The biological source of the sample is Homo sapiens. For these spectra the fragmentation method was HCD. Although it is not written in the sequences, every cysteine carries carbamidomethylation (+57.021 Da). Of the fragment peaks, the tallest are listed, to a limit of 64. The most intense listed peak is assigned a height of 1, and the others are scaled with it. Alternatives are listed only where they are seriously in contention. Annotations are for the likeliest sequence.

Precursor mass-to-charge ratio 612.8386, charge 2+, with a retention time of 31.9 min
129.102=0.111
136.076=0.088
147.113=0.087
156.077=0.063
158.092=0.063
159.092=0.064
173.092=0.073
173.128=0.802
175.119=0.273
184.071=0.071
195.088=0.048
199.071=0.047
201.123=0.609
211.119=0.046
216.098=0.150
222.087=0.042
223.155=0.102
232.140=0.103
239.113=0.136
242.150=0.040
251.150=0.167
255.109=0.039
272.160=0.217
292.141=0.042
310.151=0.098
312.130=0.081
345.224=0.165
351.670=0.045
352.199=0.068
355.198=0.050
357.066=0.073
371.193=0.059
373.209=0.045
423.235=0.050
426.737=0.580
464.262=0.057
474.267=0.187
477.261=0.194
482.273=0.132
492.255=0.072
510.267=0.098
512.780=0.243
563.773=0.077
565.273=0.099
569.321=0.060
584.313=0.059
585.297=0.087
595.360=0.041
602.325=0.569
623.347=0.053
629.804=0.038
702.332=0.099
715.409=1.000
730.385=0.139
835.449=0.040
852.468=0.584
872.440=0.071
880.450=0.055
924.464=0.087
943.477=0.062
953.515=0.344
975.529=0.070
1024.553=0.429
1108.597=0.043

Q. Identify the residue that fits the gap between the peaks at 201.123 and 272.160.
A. Delta = 71.037; match: alanine (A) (residue mass 71.037).

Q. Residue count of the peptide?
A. Residue count: 11.

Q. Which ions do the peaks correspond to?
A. 175.119 -> y1+ +R, 232.140 -> y2+ +G, 345.224 -> y3+ +L, 474.267 -> y4+ +E, 602.325 -> y5+ +Q, 715.409 -> y6+ +L, 852.468 -> y7+ +H, 426.737 -> y7++, 953.515 -> y8+ +T, 477.261 -> y8++, 1024.553 -> y9+ +A, 512.780 -> y9++, 569.321 -> y10++ +L, 201.123 -> b2+ +SL, 272.160 -> b3+ +A, 373.209 -> b4+ +T, 510.267 -> b5+ +H, 623.347 -> b6+ +L, 880.450 -> b8+ +QE, 158.092 -> y1-NH3+, 584.313 -> y5-H2O+, 585.297 -> y5-NH3+, 835.449 -> y7-NH3+, 355.198 -> b4-H2O+, 492.255 -> b5-H2O+, 975.529 -> b9-H2O+, 173.128 -> a2+, 482.273 -> a5+, 595.360 -> a6+, 173.092 -> internal AT, 211.119 -> internal TH-CO, 223.155 -> internal HL-CO, 239.113 -> internal TH, 242.150 -> internal LQ, 251.150 -> internal HL, 292.141 -> internal ATH-H2O, 310.151 -> internal ATH, 352.199 -> internal THL, 371.193 -> internal LQE, 423.235 -> internal LATH

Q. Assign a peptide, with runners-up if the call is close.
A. SLATHLQELGR 0.99

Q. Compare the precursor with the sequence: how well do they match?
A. Taking 612.8384 as the calculated m/z, the error equals +0.3 ppm.

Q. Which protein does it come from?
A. Bargin (BARGIN, Q6ZT62), residues 285 to 295 (other genes whose proteins hold it: 1).